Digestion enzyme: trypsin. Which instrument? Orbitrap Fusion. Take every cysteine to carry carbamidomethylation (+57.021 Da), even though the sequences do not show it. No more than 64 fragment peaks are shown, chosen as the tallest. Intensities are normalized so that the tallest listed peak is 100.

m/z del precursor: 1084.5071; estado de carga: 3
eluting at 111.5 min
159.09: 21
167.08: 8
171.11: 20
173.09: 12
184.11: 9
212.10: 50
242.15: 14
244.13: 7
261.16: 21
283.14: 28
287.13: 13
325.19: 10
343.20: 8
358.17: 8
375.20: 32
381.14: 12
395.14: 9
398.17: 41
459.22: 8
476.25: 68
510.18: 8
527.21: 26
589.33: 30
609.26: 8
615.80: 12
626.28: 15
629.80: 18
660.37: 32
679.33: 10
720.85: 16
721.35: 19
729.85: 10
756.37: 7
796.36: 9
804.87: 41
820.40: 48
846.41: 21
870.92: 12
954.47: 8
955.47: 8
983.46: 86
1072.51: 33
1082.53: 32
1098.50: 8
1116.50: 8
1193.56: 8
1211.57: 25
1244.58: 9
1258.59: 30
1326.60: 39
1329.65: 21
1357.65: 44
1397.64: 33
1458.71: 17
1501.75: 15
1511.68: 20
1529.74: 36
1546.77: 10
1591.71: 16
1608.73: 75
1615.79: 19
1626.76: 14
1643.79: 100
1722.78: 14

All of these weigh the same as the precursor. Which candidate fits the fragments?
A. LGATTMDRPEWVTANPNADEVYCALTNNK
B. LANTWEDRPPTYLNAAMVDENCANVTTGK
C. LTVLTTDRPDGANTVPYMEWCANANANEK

A
In terms of matched b and y ions, the counts are 29 for A, 1 for B and 0 for C.

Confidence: almost certain, 99%
Ions assigned: 159.09 -> W immonium; 171.11 -> b2; 173.09 -> int(AT); 184.11 -> int(NP-CO); 212.10 -> int(NP); 242.15 -> b3; 244.13 -> y2-NH3; 261.16 -> y2; 283.14 -> int(ANP); 287.13 -> int(TAN); 325.19 -> b4-H2O; 343.20 -> b4; 358.17 -> y3-NH3; 375.20 -> y3; 395.14 -> int(YCA); 398.17 -> int(PNAD); 459.22 -> y4-NH3; 476.25 -> y4; 527.21 -> int(PNADE); 589.33 -> y5; 626.28 -> int(PNADEV); 629.80 -> b11++; 660.37 -> y6; 679.33 -> b12++; 720.85 -> b13-H2O++; 721.35 -> b13-H2O++ 13C; 729.85 -> b13++; 756.37 -> b14-H2O++; 796.36 -> y14-NH3++; 804.87 -> y14++; 820.40 -> y7; 846.41 -> b8; 870.92 -> b16++; 983.46 -> y8; 1072.51 -> b10; 1082.53 -> y9; 1193.56 -> y10-H2O; 1211.57 -> y10; 1258.59 -> b11; 1326.60 -> y11; 1329.65 -> a12; 1357.65 -> b12; 1397.64 -> y12; 1458.71 -> b13; 1501.75 -> a14; 1511.68 -> y13; 1529.74 -> b14; 1591.71 -> y14-NH3; 1608.73 -> y14; 1615.79 -> a15; 1626.76 -> b15-NH3; 1643.79 -> b15; 1722.78 -> y15